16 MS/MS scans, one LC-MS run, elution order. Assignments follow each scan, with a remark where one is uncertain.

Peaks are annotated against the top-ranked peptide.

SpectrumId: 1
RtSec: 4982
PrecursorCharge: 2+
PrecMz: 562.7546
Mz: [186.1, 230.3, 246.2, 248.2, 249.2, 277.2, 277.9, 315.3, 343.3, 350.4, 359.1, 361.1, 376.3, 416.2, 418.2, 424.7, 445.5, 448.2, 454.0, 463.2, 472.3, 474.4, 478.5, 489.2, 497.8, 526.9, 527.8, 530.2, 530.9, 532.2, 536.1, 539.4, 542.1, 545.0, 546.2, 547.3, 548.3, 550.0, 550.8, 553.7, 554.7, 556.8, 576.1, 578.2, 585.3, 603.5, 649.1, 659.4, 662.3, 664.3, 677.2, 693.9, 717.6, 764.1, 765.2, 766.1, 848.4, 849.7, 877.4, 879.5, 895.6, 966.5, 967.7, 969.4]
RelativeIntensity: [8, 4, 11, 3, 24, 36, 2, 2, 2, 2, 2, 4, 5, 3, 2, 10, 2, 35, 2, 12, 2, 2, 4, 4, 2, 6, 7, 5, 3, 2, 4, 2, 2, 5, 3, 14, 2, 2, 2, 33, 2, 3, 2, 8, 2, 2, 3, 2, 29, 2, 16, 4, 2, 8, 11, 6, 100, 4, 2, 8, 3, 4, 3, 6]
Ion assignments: 246.2: y2 | 361.1: y3 | 448.2: y4 | 547.3: y5 | 662.3: y6 | 848.4: y7 | 424.7: y7^2 | 489.2: y8^2 | 277.2: b2 | 463.2: b3 | 578.2: b4 | 677.2: b5 | 764.1: b6 | 879.5: b7 | 343.3: y3-18 | 530.2: y5-17 | 249.2: a2 | 553.7: parent-18^2 | 548.3: y5 M+1
Top hit: FEWDVSDAR, probability 99%
Error: +1.1 ppm | Bond coverage: 7 of 8

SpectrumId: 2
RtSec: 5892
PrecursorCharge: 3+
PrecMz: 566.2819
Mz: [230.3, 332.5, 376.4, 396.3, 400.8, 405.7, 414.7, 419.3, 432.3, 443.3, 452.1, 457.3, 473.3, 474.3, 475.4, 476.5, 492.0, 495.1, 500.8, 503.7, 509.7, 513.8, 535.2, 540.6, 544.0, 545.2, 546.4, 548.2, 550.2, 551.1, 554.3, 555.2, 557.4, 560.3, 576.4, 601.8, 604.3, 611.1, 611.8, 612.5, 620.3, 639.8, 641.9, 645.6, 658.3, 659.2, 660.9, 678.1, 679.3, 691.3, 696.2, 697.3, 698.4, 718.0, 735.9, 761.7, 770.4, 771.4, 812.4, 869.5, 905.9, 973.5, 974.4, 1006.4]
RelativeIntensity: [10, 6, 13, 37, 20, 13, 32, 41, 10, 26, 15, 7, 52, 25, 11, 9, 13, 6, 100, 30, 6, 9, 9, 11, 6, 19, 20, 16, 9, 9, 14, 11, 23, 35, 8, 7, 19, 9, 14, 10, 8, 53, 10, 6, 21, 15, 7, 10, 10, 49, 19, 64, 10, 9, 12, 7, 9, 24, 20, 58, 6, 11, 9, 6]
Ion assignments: 419.3: y3 | 697.3: y5 | 812.4: y6 | 869.5: y7 | 1006.4: y8 | 503.7: y8^2 | 678.1: y11^2 | 457.3: b2 | 604.3: b3 | 691.3: b4 | 443.3: b6^2 | 500.8: b7^2 | 639.8: b9^2 | 696.2: b10^2 | 761.7: b11^2 | 492.0: b7-18^2 | 576.4: a3 | 414.7: b5^2 or y10^3 | 560.3: parent-18^3 | 698.4: y5 M+1
Top hit: (tmt)-LNFSHGN(deam)YDLMR, probability 99%
Error: -0.2 ppm | Bond coverage: 10 of 11

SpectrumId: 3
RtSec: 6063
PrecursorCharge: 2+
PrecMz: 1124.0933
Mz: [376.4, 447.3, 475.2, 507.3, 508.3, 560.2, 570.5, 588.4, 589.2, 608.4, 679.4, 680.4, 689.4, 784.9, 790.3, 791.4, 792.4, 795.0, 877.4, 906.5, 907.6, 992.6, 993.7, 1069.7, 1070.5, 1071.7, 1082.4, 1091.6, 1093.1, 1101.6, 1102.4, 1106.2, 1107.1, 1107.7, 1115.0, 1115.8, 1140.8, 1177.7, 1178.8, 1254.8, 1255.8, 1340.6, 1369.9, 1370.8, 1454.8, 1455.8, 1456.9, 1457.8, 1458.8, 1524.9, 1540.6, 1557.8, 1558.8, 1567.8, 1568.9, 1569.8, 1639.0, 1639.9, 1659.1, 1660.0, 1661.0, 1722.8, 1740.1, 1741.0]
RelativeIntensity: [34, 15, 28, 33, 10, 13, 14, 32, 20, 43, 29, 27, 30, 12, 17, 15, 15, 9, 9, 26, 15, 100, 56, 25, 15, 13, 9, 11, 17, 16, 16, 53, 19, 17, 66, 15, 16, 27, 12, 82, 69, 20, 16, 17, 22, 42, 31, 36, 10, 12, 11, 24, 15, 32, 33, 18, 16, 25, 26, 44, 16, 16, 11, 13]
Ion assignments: 376.4: y1 | 507.3: y2 | 608.4: y3 | 679.4: y4 | 906.5: y6 | 1069.7: y7 | 1140.8: y8 | 1254.8: y9 | 1369.9: y10 | 1557.8: y12 | 1659.1: y13 | 475.2: b3 | 588.4: b4 | 689.4: b5 | 790.3: b6 | 877.4: b7 | 992.6: b8 | 1177.7: b10 | 1340.6: b11 | 1454.8: b12 | 1567.8: b13 | 1639.0: b14 | 1740.1: b15 | 570.5: b4-18 | 1722.8: b15-17 | 447.3: a3 | 1115.0: parent-18^2 | 508.3: y2 M+1 | 907.6: y6 M+1 | 993.7: b8 M+1 | 1178.8: b10 M+1 | 1255.8: y9 M+1 | 1558.8: y12 M+1 | 1568.9: b13 M+1 | 1741.0: b15 M+1
Top hit: (tmt)-SGTITTSDNAYNIATMK(tmt) at M+1, probability 98%
Bond coverage: 14 of 16

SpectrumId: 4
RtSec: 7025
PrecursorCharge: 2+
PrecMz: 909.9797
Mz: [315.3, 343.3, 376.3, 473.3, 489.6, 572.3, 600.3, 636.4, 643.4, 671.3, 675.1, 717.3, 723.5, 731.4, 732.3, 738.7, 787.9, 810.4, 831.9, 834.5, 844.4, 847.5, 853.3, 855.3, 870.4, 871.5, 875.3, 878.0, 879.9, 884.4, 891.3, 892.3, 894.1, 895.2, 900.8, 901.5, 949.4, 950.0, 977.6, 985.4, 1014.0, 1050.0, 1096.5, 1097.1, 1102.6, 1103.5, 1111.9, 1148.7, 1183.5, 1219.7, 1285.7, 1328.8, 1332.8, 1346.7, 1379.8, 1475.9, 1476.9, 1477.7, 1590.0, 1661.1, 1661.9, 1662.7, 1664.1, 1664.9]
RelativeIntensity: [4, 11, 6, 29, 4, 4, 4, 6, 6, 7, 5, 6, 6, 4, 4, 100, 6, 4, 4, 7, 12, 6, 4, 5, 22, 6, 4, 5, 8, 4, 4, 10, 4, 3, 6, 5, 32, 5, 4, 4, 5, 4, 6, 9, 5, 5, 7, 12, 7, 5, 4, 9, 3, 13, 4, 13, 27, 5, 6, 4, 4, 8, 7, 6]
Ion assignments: 376.3: y1 | 473.3: y2 | 636.4: y3 | 723.5: y4 | 870.4: y5 | 1148.7: y7 | 1219.7: y8 | 1332.8: y9 | 600.3: b3 | 671.3: b4 | 834.5: b5 | 949.4: b6 | 1096.5: b7 | 1183.5: b8 | 1346.7: b9 | 1475.9: y10-17 | 1328.8: b9-18 | 572.3: a3 | 643.4: a4 | 871.5: y5 M+1
Top hit: (tmt)-PC(cam)LAYDFSYPK(tmt), probability 99%
Error: +1.1 ppm | Bond coverage: 9 of 10 | Protein: Long-chain primary alcohol dehydrogenase AdhA (PAPYR_3614, A0ABQ8UM26)

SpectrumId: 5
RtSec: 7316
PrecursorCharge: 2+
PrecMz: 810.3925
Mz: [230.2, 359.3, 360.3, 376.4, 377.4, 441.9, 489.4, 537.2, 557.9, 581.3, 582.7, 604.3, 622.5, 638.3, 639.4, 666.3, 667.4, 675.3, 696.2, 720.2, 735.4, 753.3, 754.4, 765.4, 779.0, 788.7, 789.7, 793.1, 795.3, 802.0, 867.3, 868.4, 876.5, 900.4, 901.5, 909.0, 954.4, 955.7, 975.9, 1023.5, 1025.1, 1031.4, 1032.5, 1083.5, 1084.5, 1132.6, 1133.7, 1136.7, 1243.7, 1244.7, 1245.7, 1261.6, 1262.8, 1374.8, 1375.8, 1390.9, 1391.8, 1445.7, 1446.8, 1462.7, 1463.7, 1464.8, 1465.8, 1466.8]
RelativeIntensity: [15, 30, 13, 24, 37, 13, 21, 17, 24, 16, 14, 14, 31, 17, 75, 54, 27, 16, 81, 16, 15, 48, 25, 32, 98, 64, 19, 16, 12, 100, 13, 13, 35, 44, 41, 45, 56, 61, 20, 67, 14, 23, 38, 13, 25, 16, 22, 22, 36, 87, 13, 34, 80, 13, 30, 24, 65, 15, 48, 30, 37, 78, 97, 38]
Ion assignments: 359.3: y3 | 720.2: y6 | 867.3: y7 | 954.4: y8 | 1083.5: y9 | 1243.7: y10 | 622.5: y10^2 | 537.2: b2 | 666.3: b3 | 753.3: b4 | 900.4: b5 | 1031.4: b6 | 1132.6: b7 | 1261.6: b8 | 1445.7: b10 | 735.4: b4-18 | 638.3: a3 | 667.4: b3 M+1 | 754.4: b4 M+1
Top hit: (tmt)-FC(cam)Q(deam)SFMTELAR, probability 99%
Error: +1.1 ppm | Bond coverage: 9 of 10

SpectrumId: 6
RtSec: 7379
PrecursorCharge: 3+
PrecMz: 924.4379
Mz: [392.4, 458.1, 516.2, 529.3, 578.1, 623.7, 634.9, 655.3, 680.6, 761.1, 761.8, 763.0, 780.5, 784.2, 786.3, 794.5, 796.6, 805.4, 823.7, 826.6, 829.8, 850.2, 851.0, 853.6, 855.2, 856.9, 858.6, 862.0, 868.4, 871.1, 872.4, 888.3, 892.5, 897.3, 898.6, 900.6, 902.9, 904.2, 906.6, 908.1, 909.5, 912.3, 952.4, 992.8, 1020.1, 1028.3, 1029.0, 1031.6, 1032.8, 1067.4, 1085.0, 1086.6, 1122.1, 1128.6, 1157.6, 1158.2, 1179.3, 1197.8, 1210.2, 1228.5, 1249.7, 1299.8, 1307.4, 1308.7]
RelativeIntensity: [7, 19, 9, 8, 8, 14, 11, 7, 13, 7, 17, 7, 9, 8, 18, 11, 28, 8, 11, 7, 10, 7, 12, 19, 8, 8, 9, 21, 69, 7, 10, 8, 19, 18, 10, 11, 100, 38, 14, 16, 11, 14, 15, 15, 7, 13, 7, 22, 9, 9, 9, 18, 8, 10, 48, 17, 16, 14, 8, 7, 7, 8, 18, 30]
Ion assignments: 458.1: y4 | 529.3: y5 | 868.4: y8 | 1031.6: y9 | 1249.7: y11 | 872.4: b6 | 1086.6: b8 | 761.8: b11^2 | 805.4: b12^2 | 871.1: b13^2 | 952.4: b14^2 | 1122.1: b17^2 | 1157.6: b18^2 | 1228.5: b9-18 | 796.6: b12-18^2 | 862.0: b13-18^2 | 1032.8: y9 M+1
Top hit: (tmt)-VNN(deam)AQDTIC(cam)IYSMYPQNAPADR, probability 30%; (tmt)-VN(deam)NAQDTIC(cam)IYSMYPQNAPADR, probability 30%; (tmt)-VNNAQ(deam)DTIC(cam)IYSMYPQNAPADR, probability 20%; another sequence or form, probability 20%
These differ only in where the modification sits.
Protein: YbjN domain-containing protein (PAPYR_1983, A0ABQ8UUJ3)

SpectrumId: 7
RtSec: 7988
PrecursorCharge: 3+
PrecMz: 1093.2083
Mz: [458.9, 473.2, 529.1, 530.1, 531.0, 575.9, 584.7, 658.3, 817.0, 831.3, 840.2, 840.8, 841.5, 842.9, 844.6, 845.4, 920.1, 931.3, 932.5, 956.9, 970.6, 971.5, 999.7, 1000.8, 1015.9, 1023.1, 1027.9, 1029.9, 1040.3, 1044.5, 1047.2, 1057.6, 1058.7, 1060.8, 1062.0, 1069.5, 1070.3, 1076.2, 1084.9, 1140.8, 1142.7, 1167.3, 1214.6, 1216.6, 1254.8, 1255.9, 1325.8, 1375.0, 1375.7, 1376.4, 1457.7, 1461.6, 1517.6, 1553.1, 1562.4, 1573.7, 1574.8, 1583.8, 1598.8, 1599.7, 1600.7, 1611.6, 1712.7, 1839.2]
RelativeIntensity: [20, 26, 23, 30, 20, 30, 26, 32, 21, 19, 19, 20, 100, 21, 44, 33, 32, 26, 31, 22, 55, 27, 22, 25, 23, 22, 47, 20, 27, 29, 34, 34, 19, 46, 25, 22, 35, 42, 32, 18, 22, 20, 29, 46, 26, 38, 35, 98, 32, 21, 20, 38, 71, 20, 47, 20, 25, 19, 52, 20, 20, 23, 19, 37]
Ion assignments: no assignments
Top hit: no reliable match

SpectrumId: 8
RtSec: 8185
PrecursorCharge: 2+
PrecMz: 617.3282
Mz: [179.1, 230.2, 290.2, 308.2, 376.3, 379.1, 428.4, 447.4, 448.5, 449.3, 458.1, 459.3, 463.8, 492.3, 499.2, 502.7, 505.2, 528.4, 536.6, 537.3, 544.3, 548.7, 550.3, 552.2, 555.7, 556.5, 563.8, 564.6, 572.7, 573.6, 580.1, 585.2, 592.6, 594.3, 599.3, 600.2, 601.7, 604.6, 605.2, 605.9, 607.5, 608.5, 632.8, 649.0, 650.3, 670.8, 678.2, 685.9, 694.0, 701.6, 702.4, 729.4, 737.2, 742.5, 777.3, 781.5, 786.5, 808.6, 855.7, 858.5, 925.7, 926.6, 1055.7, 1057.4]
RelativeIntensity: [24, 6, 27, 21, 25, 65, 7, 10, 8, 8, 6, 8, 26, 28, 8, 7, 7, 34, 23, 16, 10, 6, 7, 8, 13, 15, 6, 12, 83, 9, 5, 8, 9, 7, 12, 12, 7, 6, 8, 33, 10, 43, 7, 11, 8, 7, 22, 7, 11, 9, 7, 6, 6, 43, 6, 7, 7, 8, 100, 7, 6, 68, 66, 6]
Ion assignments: 179.1: y1 | 308.2: y2 | 379.1: y3 | 492.3: y4 | 678.2: y5 | 556.5: b3 | 742.5: b4 | 855.7: b5 | 926.6: b6 | 1055.7: b7 | 290.2: y2-18 | 528.4: a3 | 608.5: parent-18^2
Top hit: (tmt)-NIVWIAEC(cam), probability 99%
Error: -0.6 ppm | Bond coverage: 5 of 7 | Protein: V-type proton ATPase subunit (PAPYR_3653, A0ABQ8UM46)

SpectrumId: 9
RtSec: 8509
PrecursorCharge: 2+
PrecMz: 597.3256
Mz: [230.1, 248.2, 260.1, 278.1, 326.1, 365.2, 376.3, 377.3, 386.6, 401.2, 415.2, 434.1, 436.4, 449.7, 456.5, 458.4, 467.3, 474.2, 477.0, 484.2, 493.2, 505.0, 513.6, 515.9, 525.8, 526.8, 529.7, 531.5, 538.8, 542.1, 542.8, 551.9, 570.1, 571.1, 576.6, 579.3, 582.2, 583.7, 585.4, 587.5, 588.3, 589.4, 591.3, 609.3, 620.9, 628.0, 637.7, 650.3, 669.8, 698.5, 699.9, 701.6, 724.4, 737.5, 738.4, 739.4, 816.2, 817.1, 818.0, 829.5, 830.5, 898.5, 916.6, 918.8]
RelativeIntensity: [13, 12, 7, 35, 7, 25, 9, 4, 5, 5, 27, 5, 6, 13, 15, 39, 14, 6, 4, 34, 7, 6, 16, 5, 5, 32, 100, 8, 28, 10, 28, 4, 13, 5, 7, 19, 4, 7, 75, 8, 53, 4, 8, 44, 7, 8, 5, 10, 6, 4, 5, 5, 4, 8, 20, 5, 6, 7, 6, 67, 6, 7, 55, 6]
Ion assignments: 278.1: y2 | 365.2: y3 | 609.3: y5 | 738.4: y6 | 456.5: b2 | 585.4: b3 | 829.5: b5 | 916.6: b6 | 260.1: y2-18 | 591.3: y5-18 | 898.5: b6-18 | 588.3: parent-18^2 | 739.4: y6 M+1 | 830.5: b5 M+1
Top hit: (tmt)-IIEPFSC(cam)V, probability 95%
Error: +0.1 ppm | Bond coverage: 4 of 7 | Protein: 26S proteasome non-ATPase regulatory subunit 11 (PAPYR_1388, A0ABQ8UUI3)

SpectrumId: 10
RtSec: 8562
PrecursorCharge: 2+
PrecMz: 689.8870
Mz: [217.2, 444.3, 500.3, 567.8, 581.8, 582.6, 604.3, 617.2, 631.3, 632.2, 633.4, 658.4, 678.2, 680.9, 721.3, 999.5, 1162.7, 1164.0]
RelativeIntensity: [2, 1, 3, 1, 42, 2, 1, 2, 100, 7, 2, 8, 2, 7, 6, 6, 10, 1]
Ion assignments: 217.2: y2 | 721.3: y6 | 444.3: b2 | 658.4: b4 | 999.5: b7 | 1162.7: b8 | 680.9: parent-18^2
Top hit: (tmt)-TITLPDEYVV, probability 90%
Error: +0.0 ppm | Bond coverage: 4 of 9 | Protein: Pre-mRNA-processing factor 19 (PAPYR_1961, A0ABQ8UQH0)

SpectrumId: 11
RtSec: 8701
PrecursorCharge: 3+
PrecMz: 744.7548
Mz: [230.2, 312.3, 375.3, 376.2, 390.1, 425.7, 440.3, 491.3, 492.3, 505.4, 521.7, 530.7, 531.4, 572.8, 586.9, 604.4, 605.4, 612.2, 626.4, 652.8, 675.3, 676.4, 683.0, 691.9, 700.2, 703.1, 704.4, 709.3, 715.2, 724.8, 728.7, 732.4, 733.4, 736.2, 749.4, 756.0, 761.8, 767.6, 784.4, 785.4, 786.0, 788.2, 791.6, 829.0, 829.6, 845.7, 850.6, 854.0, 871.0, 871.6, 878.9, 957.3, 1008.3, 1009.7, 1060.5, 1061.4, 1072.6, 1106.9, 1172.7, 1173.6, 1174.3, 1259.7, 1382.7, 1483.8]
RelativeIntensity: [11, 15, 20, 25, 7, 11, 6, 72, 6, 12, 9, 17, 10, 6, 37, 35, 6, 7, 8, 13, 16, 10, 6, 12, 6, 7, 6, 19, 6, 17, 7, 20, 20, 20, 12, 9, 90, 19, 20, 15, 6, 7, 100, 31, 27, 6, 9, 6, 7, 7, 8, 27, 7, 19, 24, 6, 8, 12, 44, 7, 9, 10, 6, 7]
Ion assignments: 376.2: y1 | 505.4: y2 | 749.4: y4 | 375.3: y4^2 | 850.6: y5 | 425.7: y5^2 | 1060.5: y7 | 530.7: y7^2 | 724.8: y10^2 | 440.3: b2 | 626.4: b3 | 784.4: b5 | 1009.7: b7 | 1172.7: b8 | 586.9: b8^2 | 1382.7: b10 | 691.9: b10^2 | 1483.8: b11 | 732.4: y4-17 | 683.0: b10-18^2 | 733.4: b11-18^2 | 1061.4: y7 M+1 | 1173.6: b8 M+1
Top hit: (tmt)-PLWGTPQYPLTPFEK(tmt), probability 99%
Error: +1.3 ppm | Bond coverage: 9 of 14 | Protein: RNA helicase (PAPYR_6959, A0ABQ8UH38)

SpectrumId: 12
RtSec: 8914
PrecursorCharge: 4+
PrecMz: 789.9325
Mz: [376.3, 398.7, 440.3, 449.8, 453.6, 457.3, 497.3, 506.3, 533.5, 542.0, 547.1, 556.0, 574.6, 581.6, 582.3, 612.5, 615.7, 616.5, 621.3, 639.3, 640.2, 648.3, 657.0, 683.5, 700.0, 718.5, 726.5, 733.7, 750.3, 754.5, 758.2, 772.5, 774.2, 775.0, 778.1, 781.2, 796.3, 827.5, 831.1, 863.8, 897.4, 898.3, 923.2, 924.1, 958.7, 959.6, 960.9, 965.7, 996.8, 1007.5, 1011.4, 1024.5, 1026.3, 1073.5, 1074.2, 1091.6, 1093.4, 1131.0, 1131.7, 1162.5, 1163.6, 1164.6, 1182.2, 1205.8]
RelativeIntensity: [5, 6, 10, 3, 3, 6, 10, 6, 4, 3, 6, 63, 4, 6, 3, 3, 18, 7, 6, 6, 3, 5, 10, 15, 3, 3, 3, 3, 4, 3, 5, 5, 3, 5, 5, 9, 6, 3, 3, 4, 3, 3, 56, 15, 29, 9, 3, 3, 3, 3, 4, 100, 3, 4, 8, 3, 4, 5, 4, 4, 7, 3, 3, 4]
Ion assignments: 923.2: y16^2 | 615.7: y16^3 | 958.7: y17^2 | 1024.5: y18^2 | 457.3: b2 | 683.5: b4 | 556.0: b8^2 | 657.0: b10^2 | 497.3: y4-18 | 440.3: b2-17
Top hit: (tmt)-LNPELTNVMAPIVTDAVQ(deam)IVHRPENR, probability 45%; (tmt)-LNPELTNVMAPIVTDAVQIVHRPEN(deam)R, probability 25%; another sequence or form, probability 30%
These differ only in where the modification sits.

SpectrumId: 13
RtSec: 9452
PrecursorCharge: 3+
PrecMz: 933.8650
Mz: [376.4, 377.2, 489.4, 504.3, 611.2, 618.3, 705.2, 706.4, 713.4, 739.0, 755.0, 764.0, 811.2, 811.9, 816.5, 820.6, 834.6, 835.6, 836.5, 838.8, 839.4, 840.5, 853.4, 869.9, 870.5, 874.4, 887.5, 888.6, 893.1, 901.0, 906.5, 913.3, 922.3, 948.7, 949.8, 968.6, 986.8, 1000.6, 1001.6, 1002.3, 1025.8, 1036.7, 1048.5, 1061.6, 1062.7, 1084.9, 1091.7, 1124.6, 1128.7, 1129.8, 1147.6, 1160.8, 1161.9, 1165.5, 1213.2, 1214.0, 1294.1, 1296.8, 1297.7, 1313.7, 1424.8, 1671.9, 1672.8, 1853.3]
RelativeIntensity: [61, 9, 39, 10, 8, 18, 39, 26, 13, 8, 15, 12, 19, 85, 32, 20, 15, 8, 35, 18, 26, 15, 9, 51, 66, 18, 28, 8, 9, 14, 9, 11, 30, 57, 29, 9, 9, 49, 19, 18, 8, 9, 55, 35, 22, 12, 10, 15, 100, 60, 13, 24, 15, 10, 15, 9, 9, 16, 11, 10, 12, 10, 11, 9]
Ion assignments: 376.4: y1 | 489.4: y2 | 618.3: y3 | 834.6: y5 | 948.7: y6 | 1061.6: y7 | 1160.8: y8 | 1671.9: y13 | 836.5: y13^2 | 901.0: y14^2 | 816.5: b6 | 887.5: b7 | 1000.6: b8 | 1128.7: b9 | 1296.8: b11 | 713.4: b12^2 | 764.0: b13^2 | 820.6: b14^2 | 869.9: b15^2 | 1048.5: b18^2 | 1091.7: b19^2 | 755.0: b13-18^2 | 811.9: b14-18^2 | 377.2: y1 M+1 | 835.6: y5 M+1 | 888.6: b7 M+1 | 949.8: y6 M+1 | 1001.6: b8 M+1 | 1062.7: y7 M+1 | 1129.8: b9 M+1 | 1161.9: y8 M+1 | 1297.7: b11 M+1 | 1672.8: y13 M+1
Top hit: (tmt)-SASDLLALQPAETLVINESQ(deam)LK(tmt), probability 99%
Error: +1.7 ppm | Bond coverage: 15 of 21 | Protein: Flavodoxin-like domain-containing protein (PAPYR_5731, A0ABQ8UH26)

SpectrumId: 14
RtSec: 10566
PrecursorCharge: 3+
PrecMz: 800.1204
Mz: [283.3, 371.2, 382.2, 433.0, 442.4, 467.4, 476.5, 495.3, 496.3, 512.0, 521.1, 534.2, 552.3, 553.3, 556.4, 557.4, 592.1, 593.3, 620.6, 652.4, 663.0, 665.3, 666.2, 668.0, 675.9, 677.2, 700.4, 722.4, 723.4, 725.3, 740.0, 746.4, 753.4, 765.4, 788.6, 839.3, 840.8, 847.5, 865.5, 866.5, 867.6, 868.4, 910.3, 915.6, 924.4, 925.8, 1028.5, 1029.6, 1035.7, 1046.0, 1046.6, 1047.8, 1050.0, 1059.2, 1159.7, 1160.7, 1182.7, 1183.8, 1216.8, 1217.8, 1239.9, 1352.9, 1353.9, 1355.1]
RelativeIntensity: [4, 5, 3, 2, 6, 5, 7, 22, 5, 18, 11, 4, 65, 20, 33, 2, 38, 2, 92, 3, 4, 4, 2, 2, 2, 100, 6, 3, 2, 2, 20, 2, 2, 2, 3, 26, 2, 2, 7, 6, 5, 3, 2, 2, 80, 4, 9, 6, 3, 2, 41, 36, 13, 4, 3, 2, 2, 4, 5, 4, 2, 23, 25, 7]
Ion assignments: 283.3: y2 | 552.3: y5 | 665.3: y6 | 722.4: y7 | 1046.6: y10 | 1159.7: y11 | 1216.8: y12 | 442.4: b2 | 652.4: b4 | 521.1: b8^2 | 556.4: b9^2 | 1182.7: b10 | 592.1: b10^2 | 1239.9: b11 | 620.6: b11^2 | 1352.9: b12 | 677.2: b12^2 | 839.3: b15^2 | 924.4: b17^2 | 1028.5: y10-18 | 1050.0: b20-18^2 | 553.3: y5 M+1 | 666.2: y6 M+1 | 1160.7: y11 M+1 | 1217.8: y12 M+1
Top hit: (tmt)-VIPLTESAAAGIPNIGIPTATY, probability 90%
Error: +1.5 ppm | Bond coverage: 11 of 21 | Protein: Tryptophanyl-tRNA synthetase (PAPYR_6245, A0ABQ8UFU8)

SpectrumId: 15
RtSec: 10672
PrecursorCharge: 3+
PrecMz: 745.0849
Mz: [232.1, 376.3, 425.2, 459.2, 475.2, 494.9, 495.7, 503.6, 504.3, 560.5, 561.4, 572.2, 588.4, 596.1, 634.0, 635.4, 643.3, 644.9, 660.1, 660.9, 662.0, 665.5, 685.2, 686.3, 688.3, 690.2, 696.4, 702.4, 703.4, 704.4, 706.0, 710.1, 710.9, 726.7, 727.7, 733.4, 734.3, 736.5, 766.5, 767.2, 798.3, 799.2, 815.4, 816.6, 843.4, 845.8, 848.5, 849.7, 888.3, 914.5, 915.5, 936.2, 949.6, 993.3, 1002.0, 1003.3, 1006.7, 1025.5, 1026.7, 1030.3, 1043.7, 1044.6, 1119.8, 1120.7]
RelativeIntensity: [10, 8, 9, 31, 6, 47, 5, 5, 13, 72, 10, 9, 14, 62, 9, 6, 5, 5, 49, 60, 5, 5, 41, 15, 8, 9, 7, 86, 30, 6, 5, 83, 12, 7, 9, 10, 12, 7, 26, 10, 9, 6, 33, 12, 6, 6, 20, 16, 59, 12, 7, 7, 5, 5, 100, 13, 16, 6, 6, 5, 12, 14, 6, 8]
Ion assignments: 232.1: y2 | 459.2: y4 | 588.4: y5 | 702.4: y6 | 815.4: y7 | 914.5: y8 | 848.5: b6 | 949.6: b7 | 1006.7: b8 | 1119.8: b9 | 560.5: b9^2 | 596.1: b10^2 | 660.9: b11^2 | 710.1: b12^2 | 888.3: b15^2 | 1002.0: b17^2 | 1025.5: y9-18 | 634.0: y12-18^2 | 936.2: b16-18^2 | 703.4: y6 M+1 | 816.6: y7 M+1 | 915.5: y8 M+1
Top hit: (tmt)-GLTALYTGLAEVLNENLGR, probability 99%
Error: +0.5 ppm | Bond coverage: 11 of 18 | Protein: GPR1/FUN34/yaaH family protein (PAPYR_6476, A0ABQ8UF80)

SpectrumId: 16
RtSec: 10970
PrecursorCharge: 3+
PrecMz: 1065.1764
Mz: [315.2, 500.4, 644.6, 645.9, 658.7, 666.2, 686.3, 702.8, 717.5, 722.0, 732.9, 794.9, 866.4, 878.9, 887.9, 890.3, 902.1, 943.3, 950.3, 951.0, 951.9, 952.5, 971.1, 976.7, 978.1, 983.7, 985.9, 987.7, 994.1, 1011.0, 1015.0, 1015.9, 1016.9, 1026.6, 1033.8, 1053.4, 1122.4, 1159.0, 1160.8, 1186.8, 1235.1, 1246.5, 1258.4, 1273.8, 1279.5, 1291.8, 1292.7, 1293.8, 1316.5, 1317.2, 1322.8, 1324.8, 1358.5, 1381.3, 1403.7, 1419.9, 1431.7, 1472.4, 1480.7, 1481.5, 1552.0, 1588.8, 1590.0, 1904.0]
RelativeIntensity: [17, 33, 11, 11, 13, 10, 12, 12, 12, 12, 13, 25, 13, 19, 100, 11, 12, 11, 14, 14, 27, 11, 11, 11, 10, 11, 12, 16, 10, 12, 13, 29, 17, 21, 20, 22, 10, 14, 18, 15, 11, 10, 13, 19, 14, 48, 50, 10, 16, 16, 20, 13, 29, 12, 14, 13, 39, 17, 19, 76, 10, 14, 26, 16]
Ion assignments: 1291.8: y12 | 1419.9: y13 | 500.4: b3 | 1403.7: b11 | 1588.8: b13 | 794.9: b13^2 | 887.9: b14^2 | 1258.4: b21^2 | 315.2: y3-18 | 1273.8: y12-18 | 943.3: b15-18^2
Top hit: (tmt)-AAQWESLDDASGQWQPMLAAEQAFVSQ, probability 90%
Error: +1.5 ppm | Bond coverage: 6 of 26 | Protein: WWE domain-containing protein (PAPYR_11311, A0ABQ8U887)

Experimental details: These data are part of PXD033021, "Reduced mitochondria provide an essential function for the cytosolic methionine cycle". Sample: Paratrimastix pyriformis. Sample details: material: cells; tmt channels: differential centrifugation subcellular fractions (LOPIT). Enzyme used for proteolysis: trypsin. MS instrument: Orbitrap Fusion | fragmentation: CID. Fragment masses are of low resolution, good to about 0.5 m/z.